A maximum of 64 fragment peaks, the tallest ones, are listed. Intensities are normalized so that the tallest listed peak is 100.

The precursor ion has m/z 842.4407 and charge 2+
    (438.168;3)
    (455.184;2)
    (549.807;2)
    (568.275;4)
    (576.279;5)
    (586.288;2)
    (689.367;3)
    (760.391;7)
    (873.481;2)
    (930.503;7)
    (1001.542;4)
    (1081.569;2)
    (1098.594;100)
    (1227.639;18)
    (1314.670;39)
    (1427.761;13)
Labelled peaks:
m/z 576.279: y5
m/z 689.367: y6
m/z 760.391: y7
m/z 873.481: y8
m/z 930.503: y9
m/z 1001.542: y10
m/z 1098.594: y11
m/z 549.807: y11++
m/z 1227.639: y12
m/z 1314.670: y13
m/z 1427.761: y14
m/z 586.288: b6
m/z 1081.569: y11-NH3
m/z 568.275: b6-H2O
Potential peptides: {"GAQLSEPAGLAITENGR": "confident, 99%"}
Mods: none
Calculated mass: 1682.8588 Da
Mass error: +4.8 ppm
Explained intensity: 97%
Cleavages seen: 10 of 16
Neutral mass: 1682.867 Da

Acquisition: Source organism: Arabidopsis thaliana. Conditions of this sample: strain: Col-0; time: 2.5 weeks growth; medium: soil, 16 hour photoperiod. The proteins were cleaved with trypsin. Instrument: Q Exactive.